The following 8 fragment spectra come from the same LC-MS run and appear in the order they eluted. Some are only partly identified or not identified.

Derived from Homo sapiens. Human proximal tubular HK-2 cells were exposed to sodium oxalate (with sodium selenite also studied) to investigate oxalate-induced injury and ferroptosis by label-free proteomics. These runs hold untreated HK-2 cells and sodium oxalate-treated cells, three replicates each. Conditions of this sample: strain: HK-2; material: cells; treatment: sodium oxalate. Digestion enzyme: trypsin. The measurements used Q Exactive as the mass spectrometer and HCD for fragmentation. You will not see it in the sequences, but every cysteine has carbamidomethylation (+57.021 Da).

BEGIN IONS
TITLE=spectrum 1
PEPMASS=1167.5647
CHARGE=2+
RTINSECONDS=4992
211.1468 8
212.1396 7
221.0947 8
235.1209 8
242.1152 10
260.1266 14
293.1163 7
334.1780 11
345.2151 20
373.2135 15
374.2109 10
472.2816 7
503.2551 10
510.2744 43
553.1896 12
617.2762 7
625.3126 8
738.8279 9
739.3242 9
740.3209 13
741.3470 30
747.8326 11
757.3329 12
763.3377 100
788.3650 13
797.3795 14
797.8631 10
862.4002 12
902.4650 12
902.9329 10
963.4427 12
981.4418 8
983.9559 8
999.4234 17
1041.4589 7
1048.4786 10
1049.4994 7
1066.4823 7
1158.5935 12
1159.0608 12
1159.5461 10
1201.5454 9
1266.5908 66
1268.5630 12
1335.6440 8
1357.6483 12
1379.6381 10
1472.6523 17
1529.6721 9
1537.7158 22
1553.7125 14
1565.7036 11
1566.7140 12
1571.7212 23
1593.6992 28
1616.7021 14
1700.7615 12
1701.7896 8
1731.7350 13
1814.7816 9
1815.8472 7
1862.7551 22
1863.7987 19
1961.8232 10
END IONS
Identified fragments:
* 221.0947 = b2
* 334.1780 = b3
* 510.2744 = y4
* 617.2762 = b5-NH3
* 1041.4589 = y8
* 1048.4786 = y17-H2O^2
* 1266.5908 = y10
* 1379.6381 = y11
* 1537.7158 = y13
* 1700.7615 = y14
First choice: GYIWNYGTLPQTWEDPHEK
Confidence in the match: 0.90
Alternatives: none found
PTMs: none
Taxon: Homo sapiens
Precursor neutral mass: 2333.115 Da

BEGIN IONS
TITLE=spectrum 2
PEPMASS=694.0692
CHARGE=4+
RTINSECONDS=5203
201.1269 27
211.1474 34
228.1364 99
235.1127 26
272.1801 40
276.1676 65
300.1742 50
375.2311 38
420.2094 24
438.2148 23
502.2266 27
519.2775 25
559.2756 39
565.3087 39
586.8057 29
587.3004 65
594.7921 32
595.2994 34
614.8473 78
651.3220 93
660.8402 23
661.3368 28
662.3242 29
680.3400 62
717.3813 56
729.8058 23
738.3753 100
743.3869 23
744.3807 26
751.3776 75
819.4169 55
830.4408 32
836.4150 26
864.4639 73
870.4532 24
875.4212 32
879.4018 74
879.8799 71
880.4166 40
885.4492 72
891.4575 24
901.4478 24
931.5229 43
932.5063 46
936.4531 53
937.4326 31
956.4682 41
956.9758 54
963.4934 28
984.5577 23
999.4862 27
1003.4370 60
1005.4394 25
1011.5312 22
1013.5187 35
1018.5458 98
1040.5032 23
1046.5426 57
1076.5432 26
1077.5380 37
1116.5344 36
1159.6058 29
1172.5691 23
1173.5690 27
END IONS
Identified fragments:
* 272.1801 = a2
* 300.1742 = b2
* 375.2311 = y3
* 738.3753 = y6
* 879.4018 = b14^2
* 885.4492 = y7
First choice: LWMTSGHWQHYSENMFSFEVEK
Confidence in the match: 0.60
Alternatives: none found
Precursor neutral mass: 2772.248 Da

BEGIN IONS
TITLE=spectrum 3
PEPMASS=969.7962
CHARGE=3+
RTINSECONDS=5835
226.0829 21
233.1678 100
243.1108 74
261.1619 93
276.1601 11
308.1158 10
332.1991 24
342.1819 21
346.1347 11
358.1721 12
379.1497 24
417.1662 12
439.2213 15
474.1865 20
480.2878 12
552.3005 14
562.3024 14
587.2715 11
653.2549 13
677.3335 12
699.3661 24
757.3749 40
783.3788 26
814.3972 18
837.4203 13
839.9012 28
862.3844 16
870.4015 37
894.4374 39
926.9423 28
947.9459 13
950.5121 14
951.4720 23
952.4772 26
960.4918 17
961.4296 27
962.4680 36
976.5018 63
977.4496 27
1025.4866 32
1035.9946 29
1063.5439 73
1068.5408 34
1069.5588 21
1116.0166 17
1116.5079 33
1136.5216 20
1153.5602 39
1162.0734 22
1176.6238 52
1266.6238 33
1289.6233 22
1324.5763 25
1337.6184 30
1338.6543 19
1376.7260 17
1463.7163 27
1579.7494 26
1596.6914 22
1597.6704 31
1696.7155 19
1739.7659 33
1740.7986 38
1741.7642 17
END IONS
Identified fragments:
* 233.1678 = a2
* 261.1619 = b2
* 332.1991 = b3
* 439.2213 = y8-NH3^2
* 480.2878 = y4
* 757.3749 = y7
* 870.4015 = y15^2
* 894.4374 = y8
* 926.9423 = y16^2
* 962.4680 = y17^2
* 1025.4866 = y9
* 1035.9946 = y18^2
* 1116.0166 = y19^2
* 1136.5216 = y10-NH3
* 1153.5602 = y10
* 1266.6238 = y11
* 1324.5763 = b23^2
* 1579.7494 = y14
* 1739.7659 = y15
First choice: LFATDECFAICNQALQMHGGYGYLK
Confidence in the match: 0.99
Alternatives: none found
PTMs: only the fixed ones
Taxon: Homo sapiens
Precursor neutral mass: 2906.367 Da

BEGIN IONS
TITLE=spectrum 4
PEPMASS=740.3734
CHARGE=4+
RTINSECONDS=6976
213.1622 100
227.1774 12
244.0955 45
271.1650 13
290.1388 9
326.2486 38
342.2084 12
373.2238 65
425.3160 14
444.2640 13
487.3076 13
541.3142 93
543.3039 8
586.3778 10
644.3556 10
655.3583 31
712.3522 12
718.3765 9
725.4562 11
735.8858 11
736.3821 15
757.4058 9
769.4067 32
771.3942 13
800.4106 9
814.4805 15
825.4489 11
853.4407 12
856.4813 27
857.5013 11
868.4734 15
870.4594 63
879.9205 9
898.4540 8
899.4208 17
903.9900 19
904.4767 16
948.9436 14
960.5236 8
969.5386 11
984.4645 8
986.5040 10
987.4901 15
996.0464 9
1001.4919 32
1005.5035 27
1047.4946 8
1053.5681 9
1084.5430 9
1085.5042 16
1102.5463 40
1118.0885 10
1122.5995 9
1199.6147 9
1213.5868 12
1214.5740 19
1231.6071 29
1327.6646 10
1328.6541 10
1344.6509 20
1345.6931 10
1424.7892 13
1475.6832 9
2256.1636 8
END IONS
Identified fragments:
* 244.0955 = b2
* 712.3522 = y7
* 825.4489 = y8
* 868.4734 = y16^2
* 903.9900 = y17^2
* 960.5236 = y18^2
* 996.0464 = y19^2
* 1053.5681 = y20^2
* 1084.5430 = y10-NH3
* 1118.0885 = y21^2
* 1199.6147 = y22^2
* 1424.7892 = y13
First choice: DQMWYEDALASSHPIILYLHGNAGTR
Confidence in the match: 0.90
Alternatives: none found
PTMs: none
Taxon: Homo sapiens
Precursor neutral mass: 2957.464 Da

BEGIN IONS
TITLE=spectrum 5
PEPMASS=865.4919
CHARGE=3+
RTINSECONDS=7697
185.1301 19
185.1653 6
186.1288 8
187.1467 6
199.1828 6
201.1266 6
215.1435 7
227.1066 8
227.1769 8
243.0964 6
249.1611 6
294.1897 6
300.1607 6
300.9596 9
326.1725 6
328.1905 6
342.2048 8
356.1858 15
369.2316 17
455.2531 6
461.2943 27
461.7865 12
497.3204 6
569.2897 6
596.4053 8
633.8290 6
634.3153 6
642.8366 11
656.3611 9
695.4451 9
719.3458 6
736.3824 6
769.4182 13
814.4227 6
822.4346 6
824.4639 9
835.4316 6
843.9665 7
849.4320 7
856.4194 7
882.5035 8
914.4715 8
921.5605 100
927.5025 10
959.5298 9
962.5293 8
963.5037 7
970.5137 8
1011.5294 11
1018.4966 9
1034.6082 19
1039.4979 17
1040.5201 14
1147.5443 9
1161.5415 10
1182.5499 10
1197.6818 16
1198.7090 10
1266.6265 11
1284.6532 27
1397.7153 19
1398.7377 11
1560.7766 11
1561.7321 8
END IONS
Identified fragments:
* 249.1611 = y4^2
* 369.2316 = y3
* 497.3204 = y4
* 569.2897 = b10-H2O^2
* 633.8290 = b11-H2O^2
* 642.8366 = b11^2
* 695.4451 = y6
* 769.4182 = b6
* 882.5035 = b7
* 921.5605 = y8
* 1011.5294 = b8
* 1034.6082 = y9
* 1197.6818 = y10
* 1266.6265 = b11-H2O
* 1284.6532 = b11
* 1397.7153 = b12
* 1560.7766 = b13
First choice: LYLHELLEGSEIYLPEVVKPPR
Confidence in the match: 0.90
Alternatives: none found
PTMs: none
Taxon: Homo sapiens
Precursor neutral mass: 2593.454 Da

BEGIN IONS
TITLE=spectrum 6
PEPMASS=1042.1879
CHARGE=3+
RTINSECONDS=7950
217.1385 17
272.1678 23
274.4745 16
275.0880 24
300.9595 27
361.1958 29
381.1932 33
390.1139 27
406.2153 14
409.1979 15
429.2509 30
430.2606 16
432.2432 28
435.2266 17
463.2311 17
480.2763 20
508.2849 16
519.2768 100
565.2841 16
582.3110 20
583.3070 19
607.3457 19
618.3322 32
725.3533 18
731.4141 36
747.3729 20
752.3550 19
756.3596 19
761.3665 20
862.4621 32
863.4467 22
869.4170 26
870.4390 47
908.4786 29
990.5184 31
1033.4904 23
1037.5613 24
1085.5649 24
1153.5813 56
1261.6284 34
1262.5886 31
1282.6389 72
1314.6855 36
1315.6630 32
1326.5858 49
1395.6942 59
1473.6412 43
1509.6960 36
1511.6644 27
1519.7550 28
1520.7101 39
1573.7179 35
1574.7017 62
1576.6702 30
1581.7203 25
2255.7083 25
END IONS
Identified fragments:
* 361.1958 = y2
* 432.2432 = y3
* 508.2849 = b5
* 519.2768 = y4
* 607.3457 = b6
* 618.3322 = y5
* 731.4141 = y6
* 862.4621 = y7
* 908.4786 = b9
* 990.5184 = y8
* 1153.5813 = y9
* 1282.6389 = y10
* 1395.6942 = y11
* 1511.6644 = b15-H2O
First choice: SLAVHVAETEGSSCTSLLEYQMLVSAWR
Confidence in the match: 0.90
Alternatives: none found
PTMs: only the fixed ones
Taxon: Homo sapiens
Precursor neutral mass: 3123.542 Da

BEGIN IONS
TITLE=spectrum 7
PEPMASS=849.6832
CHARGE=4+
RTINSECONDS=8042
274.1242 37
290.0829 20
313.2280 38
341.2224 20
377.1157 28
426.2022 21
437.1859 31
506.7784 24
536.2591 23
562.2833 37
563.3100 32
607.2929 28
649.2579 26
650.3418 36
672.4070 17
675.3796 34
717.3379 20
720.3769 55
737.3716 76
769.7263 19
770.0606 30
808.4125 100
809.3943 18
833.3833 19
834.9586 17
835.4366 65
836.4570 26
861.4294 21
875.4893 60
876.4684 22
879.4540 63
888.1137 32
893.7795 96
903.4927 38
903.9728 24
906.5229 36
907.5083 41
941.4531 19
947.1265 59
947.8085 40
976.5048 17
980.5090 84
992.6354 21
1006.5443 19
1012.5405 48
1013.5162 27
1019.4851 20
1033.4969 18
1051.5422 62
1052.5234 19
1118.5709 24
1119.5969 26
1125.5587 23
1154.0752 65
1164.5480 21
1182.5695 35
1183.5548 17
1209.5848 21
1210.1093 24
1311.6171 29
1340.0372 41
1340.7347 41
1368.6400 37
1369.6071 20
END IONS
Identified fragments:
* 341.2224 = b4
* 377.1157 = int SEC
* 506.7784 = y9^2
* 562.2833 = y5
* 563.3100 = y10^2
* 675.3796 = y6
* 717.3379 = b7
* 769.7263 = y22^3
* 770.0606 = y22^3 13C
* 834.9586 = y16^2
* 861.4294 = y24^3
* 875.4893 = y8
* 893.7795 = y25^3
* 903.4927 = y17^2
* 947.1265 = y26^3
* 1012.5405 = y9
* 1125.5587 = y21^2
* 1154.0752 = y22^2
* 1183.5548 = b23-H2O^2
* 1209.5848 = y23-NH3^2
First choice: VGALSECPFQGDESIHSAVTNALHSILGEQTK
Confidence in the match: 0.90
Alternatives: none found
PTMs: only the fixed ones
Taxon: Homo sapiens
Precursor neutral mass: 3394.704 Da

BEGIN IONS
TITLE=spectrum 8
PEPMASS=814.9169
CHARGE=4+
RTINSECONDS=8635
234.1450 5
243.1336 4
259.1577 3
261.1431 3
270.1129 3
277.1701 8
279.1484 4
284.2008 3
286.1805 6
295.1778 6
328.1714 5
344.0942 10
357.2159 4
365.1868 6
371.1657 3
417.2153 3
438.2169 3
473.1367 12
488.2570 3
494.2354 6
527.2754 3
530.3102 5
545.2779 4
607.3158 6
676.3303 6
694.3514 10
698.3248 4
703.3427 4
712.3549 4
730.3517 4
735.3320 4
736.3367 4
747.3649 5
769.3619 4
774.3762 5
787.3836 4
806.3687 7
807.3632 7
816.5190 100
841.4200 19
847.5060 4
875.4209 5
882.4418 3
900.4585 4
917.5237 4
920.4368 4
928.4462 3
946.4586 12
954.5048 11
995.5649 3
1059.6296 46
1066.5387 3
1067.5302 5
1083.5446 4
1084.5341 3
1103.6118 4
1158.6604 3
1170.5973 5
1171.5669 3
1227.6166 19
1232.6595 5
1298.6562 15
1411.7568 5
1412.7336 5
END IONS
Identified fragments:
* 234.1450 = y2
* 270.1129 = int GPD
* 286.1805 = b3
* 357.2159 = b4
* 365.1868 = y3
* 417.2153 = int PFTA
* 488.2570 = b5
* 494.2354 = y4
* 527.2754 = b6-H2O
* 545.2779 = b6
* 607.3158 = y5
* 676.3303 = y6-H2O
* 694.3514 = y6
* 747.3649 = b8
* 841.4200 = y7
* 875.4209 = b9
* 928.4462 = b10-H2O
* 946.4586 = b10
* 954.5048 = y8
* 1066.5387 = y9-NH3
* 1083.5446 = y9
* 1170.5973 = y10
* 1227.6166 = y11
* 1298.6562 = y12
First choice: TAIAMGMAQALGPDTPFTAIAGSEIFSLEMSK
Confidence in the match: 0.99
Alternatives: none found
PTMs: none
Taxon: Homo sapiens
Precursor neutral mass: 3255.638 Da